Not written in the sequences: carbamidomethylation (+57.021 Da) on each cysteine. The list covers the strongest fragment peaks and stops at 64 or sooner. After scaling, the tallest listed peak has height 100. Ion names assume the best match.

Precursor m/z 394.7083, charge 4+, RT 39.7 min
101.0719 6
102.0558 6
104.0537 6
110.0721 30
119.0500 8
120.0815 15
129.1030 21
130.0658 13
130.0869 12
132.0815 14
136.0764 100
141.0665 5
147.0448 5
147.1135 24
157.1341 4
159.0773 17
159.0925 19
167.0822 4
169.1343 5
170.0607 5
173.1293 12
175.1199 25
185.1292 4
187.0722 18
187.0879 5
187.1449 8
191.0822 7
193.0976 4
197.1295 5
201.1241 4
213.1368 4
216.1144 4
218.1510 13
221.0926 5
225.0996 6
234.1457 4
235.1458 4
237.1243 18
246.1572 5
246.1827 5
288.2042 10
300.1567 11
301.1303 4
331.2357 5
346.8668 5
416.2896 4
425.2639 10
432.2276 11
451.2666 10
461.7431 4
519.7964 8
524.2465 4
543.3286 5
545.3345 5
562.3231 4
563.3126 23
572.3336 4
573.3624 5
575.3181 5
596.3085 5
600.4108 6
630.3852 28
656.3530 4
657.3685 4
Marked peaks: y1 +R (175.12), y2 +L (288.20), y5 +PGT (543.33), y8++ +TTR (451.27), y9++ +H (519.80), y9+++ (346.87), y10++ +S (563.31), y11++ +W (656.35), a2 (237.12), imm. H (110.07), imm. Y (136.08), imm. W (159.09)
What it could be:
1) TYWSHTTRPGTLR - very high, 99%
Elemental formula: C70H106N22O20 | Explained intensity: 39% | Backbone bonds with an ion: 7 of 12 | Precursor neutral mass: 1574.804 Da

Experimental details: The specimen is from Candida albicans. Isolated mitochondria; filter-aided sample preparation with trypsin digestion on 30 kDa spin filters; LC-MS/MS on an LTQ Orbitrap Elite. Sample conditions: material: isolated mitochondria; extract: FASP trypsin digest. Enzyme: trypsin. MS instrument: LTQ Orbitrap Elite | fragmentation: HCD.